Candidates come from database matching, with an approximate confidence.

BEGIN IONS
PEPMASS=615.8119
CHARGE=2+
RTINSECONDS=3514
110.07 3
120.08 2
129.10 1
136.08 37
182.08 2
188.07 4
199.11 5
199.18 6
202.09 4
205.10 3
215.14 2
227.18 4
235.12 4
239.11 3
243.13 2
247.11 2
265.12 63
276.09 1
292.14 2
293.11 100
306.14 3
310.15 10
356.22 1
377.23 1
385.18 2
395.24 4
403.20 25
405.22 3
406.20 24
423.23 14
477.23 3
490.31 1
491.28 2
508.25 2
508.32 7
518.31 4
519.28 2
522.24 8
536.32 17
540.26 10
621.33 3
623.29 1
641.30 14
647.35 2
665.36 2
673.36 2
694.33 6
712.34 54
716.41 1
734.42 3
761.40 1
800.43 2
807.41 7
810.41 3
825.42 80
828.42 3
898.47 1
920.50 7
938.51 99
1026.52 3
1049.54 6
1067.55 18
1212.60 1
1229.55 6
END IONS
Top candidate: YEILATHPTW
Reliability: 99%
Modifications: none; Theoretical neutral mass: 1229.6081 Da; Intensity explained: 89%; Bonds covered: 9 of 9; Residues the ladder does not order: none
Marked peaks: 293.11: b2 | 938.51: y8 | 825.42: y7 | 265.12: a2 | 712.34: y6 | 136.08: imm(Y) | 403.20: y3 | 406.20: b3 | 1067.55: y9 | 423.23: internal LATH | 641.30: y5 | 310.15: internal ATH | 540.26: y4 | 522.24: y4-H2O | 920.50: y8-H2O | 807.41: y7-H2O | 694.33: y6-H2O | 199.18: internal IL-CO | 1049.54: y9-H2O | 199.11: internal PT | 235.12: internal HP | 227.18: internal IL | 205.10: y1 | 1026.52: b9 | 110.07: imm(H) | 306.14: y2 | 810.41: b7-H2O | 828.42: b7 | 239.11: internal TH | 519.28: b4 | 491.28: a4 | 385.18: y3-H2O | 292.14: internal ATH-H2O | 215.14: internal EI-CO | 243.13: internal EI | 673.36: b6-H2O | 800.43: a7 | 623.29: y5-H2O | 356.22: internal EIL

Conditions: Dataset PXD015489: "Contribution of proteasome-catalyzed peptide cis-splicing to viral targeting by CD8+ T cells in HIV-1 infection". The biological source of the sample is Homo sapiens. Sample details: strain: C8166; material: T cell line cells; treatment: uninfected; extract: HLA class I-bound peptides (W6/32 immunoprecipitation). No protease was added before measurement. Instrument: Orbitrap Fusion Lumos.